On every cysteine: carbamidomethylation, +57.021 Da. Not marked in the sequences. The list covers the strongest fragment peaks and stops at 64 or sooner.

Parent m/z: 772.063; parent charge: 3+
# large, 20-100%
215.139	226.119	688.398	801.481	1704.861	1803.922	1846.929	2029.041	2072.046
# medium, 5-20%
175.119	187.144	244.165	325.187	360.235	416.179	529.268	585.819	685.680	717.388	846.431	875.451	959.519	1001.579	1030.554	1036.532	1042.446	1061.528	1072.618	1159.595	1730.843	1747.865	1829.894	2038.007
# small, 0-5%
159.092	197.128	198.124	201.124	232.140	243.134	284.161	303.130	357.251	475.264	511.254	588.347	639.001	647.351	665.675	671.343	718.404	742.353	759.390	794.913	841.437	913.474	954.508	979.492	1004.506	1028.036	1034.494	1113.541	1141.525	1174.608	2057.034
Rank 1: EIPQVCGSLK[+43.0058]EALEELDKGR (prob. 0.80)
Peaks accounted for: y1 = 175.119 | y2 = 232.140 | y3 = 360.235 | y4 = 475.264 | y5 = 588.347 | y6 = 717.388 | y7 = 846.431 | y8 = 959.519 | y9 = 1030.554 | y10 = 1159.595 | y15 = 1747.865 | y16 = 1846.929 | y18 = 2072.046 | y18^2 = 1036.532 | b2 = 243.134 | y15-NH3 = 1730.843 | y16-NH3 = 1829.894 | y17-NH3^2 = 979.492 | b19-H2O^2 = 1061.528 | a2 = 215.139 | internal PQV = 325.187

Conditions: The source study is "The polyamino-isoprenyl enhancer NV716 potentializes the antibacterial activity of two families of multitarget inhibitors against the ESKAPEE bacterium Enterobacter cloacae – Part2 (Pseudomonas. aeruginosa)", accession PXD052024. The sample was taken from Pseudomonas aeruginosa BWHPSA046. Experimental condition: strain: PAO1; material: total cell lysate; extract: streptavidin enrichment of desthiobiotin-clicked proteins. Protease used: trypsin. Data acquired on Q Exactive Plus. Charge deconvolution was applied to those fragments whose charge was readable.